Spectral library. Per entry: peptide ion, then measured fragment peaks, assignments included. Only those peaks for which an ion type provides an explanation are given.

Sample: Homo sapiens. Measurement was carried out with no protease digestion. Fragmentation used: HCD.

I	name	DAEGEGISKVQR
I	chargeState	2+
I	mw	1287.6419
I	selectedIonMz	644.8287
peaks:
159.077 = 322 [a2], 175.119 = 170 [y1], 187.072 = 582 [b2], 201.087 = 46 [int(AE)], 288.120 = 48 [a3], 298.103 = 80 [b3-H2O], 303.177 = 147 [y2], 316.115 = 239 [b3]
355.126 = 78 [b4-H2O], 373.136 = 146 [b4], 394.243 = 119 [y7(2+)], 402.246 = 210 [y3], 458.766 = 48 [y8(2+)], 487.275 = 497 [y9(2+)], 502.178 = 76 [b5], 530.341 = 143 [y4]
542.792 = 197 [y10-H2O(2+)], 551.796 = 458 [y10(2+)], 559.196 = 113 [b6], 587.318 = 229 [y11(2+)], 617.374 = 792 [y5], 635.825 = 251 [precursor-H2O(2+)], 636.324 = 342 [precursor-H2O(2+) 13C], 730.458 = 133 [y6]
787.478 = 999 [y7], 916.522 = 189 [y8], 955.528 = 50 [y9-H2O], 973.543 = 816 [y9], 1102.594 = 200 [y10]
Reliability: 0.99